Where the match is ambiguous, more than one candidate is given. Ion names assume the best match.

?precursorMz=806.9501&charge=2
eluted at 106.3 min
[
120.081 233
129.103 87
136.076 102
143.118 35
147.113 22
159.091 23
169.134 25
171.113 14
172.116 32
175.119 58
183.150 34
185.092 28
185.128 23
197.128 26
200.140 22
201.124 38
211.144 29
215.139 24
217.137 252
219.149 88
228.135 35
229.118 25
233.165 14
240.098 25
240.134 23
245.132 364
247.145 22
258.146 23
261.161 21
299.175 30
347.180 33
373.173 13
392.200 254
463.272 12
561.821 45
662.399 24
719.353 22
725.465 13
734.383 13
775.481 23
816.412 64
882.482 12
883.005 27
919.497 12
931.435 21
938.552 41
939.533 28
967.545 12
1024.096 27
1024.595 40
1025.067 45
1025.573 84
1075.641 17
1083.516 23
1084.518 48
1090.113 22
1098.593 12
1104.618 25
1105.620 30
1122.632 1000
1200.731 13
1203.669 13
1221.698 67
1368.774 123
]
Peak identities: 1122.632 [y9], 245.132 [b2], 392.200 [b3], 217.137 [a2], 120.081 [imm F], 1368.774 [y11], 136.076 [imm Y], 219.149 [internal-FV-CO], 1025.573 [y8], 1221.698 [y10], 175.119 [y1], 561.821 [y9^2+], 938.552 [y7], 228.135 [internal-IN], 1105.620 [y9-H2O iso1], 185.092 [internal-PS], 197.128 [internal-VP], 169.134 [internal-VP-CO], 1104.618 [y9-H2O], 662.399 [y5], 775.481 [y6], 200.140 [internal-IN-CO], 247.145 [internal-FV], 261.161 [internal-IF], 233.165 [internal-IF-CO]
Match: MIFVPSYINIFLR 0.99
Monoisotopic mass: 1611.8847 Da; Mass error: +0.6 ppm; From protein: 17-beta-hydroxysteroid dehydrogenase 13 (HSD17B13, Q7Z5P4); Location: 256-268; Neutral mass: 1611.886 Da; Order taken from the database: M1-I2, N9-L12

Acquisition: Sample organism: Homo sapiens. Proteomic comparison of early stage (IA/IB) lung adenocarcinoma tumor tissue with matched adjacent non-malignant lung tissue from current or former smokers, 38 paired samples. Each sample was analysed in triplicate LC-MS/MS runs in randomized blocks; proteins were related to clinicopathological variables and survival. Experimental condition: material: lung tissue; clinical group: lung adenocarcinoma tumor; method: nanoLC-MS/MS, Q Exactive Plus, data-dependent, label-free. The digestion used trypsin. Peptide fragmentation: HCD.